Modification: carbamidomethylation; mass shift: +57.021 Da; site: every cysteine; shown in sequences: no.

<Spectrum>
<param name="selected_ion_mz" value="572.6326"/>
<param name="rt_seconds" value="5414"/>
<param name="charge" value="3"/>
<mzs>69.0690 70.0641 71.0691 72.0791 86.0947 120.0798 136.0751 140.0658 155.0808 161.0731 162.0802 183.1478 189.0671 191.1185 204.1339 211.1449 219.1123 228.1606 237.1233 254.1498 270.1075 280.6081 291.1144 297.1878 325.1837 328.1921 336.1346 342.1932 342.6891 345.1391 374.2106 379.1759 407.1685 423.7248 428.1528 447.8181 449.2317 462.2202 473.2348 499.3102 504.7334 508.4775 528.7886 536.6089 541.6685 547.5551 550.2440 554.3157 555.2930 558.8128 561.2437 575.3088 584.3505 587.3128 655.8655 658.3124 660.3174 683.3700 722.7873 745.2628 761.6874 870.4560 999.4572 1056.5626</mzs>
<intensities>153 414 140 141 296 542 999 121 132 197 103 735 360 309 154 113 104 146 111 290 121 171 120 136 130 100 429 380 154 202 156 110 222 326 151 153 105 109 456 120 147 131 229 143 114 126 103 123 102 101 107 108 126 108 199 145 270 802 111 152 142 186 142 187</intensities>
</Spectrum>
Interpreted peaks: 70.0641 immonium P | 72.0791 immonium V | 86.0947 immonium L/I | 120.0798 immonium F | 136.0751 immonium Y | 155.0808 int PG | 161.0731 a2 | 183.1478 int PL-CO | 189.0671 b2 | 191.1185 int FA-CO | 204.1339 y2 | 211.1449 int PL | 219.1123 int FA | 237.1233 y5++ | 254.1498 int PGV | 270.1075 int PGN[Deamidated] | 325.1837 int APGV | 336.1346 b3 | 342.1932 y7++ | 379.1759 a4 | 407.1685 b4 | 423.7248 y8++ | 473.2348 y5 | 528.7886 y10++ | 561.2437 b6 | 660.3174 b7 | 683.3700 y7 | 870.4560 b9 | 1056.5626 y10
Sequence: GMFAPGVPLYPLPGN[Deamidated]GK, high
PTMs: deamidation on N15 | Error: +0.4 ppm | Bond coverage: 9 of 16 | Precursor neutral mass: 1714.876 Da | Residues the ladder does not order: G1-M2, P5-G6, P8-L9, P11-L12, P13-N15, G16-K17

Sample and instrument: The sample under study is from Haloferax mediterranei ATCC 33500. Sample conditions: strain: R-4 (ATCC 33500); material: membrane fraction (detergent micelles); genotype: wild type; treatment: anaerobic with 50 mM nitrate (denitrifying); time: 6 days anaerobic incubation; medium: 20% salt water with 0.5% yeast extract; extract: Triton X-100 solubilised membrane proteins; method: reversed-phase peptide LC, positive ESI QTOF, Auto MS/MS. Proteins were digested with trypsin. Fragmented using CID.